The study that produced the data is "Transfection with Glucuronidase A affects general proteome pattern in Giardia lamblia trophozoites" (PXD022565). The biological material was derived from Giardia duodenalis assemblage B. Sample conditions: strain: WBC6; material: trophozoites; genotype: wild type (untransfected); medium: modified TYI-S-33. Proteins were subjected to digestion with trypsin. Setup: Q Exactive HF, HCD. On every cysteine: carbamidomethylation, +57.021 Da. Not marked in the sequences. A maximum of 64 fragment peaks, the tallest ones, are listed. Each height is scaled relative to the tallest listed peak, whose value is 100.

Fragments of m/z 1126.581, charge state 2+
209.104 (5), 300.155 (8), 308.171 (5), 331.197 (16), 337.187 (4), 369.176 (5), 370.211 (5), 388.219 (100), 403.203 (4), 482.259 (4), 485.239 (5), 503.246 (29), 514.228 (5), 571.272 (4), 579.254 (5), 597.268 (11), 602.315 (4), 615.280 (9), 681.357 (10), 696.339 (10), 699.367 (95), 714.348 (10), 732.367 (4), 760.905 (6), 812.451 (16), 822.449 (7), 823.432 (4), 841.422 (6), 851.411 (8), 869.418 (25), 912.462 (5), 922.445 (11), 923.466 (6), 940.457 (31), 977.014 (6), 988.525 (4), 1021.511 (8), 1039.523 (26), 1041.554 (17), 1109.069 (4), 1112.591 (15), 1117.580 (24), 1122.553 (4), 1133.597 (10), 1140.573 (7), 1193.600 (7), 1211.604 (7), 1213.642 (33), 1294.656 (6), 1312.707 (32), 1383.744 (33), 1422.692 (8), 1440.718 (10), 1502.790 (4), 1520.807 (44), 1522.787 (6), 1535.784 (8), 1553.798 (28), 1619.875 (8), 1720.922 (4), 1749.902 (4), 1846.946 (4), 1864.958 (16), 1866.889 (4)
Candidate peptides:
- EGLMTTVHAVTATQLPVDGPSK - confident
Mods: none | Calculated mass: 2251.1518 Da | Backbone bonds with an ion: 15 of 21 | Source protein: Glyceraldehyde-3-phosphate dehydrogenase (QR46_3453, A0A132NR14) | Location: 172-193 | Precursor neutral mass: 2251.147 Da | Order taken from the database: E1-L3, M4-T5, T13-Q14, P20-K22
Assigned peaks:
209.104 5 internal-HA
300.155 8 b3
308.171 5 internal-VHA
331.197 16 y3
337.187 4 unknown
369.176 5 internal-PVDG
370.211 5 y4-H2O
388.219 100 y4
403.203 4 internal-GLMT
482.259 4 unknown
485.239 5 y5-H2O
503.246 29 y5
514.228 5 b5-H2O
571.272 4 unknown
579.254 5 unknown
597.268 11 unknown
602.315 4 y6
615.280 9 b6-H2O
681.357 10 y7-H2O
696.339 10 unknown
699.367 95 y7
714.348 10 b7-H2O
732.367 4 unknown
760.905 6 y15++
812.451 16 y8
822.449 7 unknown
823.432 4 unknown
841.422 6 a8
851.411 8 b8-H2O
869.418 25 b8
912.462 5 a9
922.445 11 b9-H2O
923.466 6 unknown
940.457 31 b9
977.014 6 y19++
988.525 4 unknown
1021.511 8 b10-H2O
1039.523 26 b10
1041.554 17 y10
1109.069 4 unknown
1112.591 15 y11
1117.580 24 prec-H2O++
1122.553 4 b11-H2O
1133.597 10 unknown
1140.573 7 b11
1193.600 7 b12-H2O
1211.604 7 b12
1213.642 33 y12
1294.656 6 b13-H2O
1312.707 32 y13
1383.744 33 y14
1422.692 8 b14-H2O
1440.718 10 b14
1502.790 4 y15-H2O
1520.807 44 y15
1522.787 6 unknown
1535.784 8 b15-H2O
1553.798 28 b15
1619.875 8 y16
1720.922 4 y17
1749.902 4 unknown
1846.946 4 b18-H2O
1864.958 16 b18
1866.889 4 unknown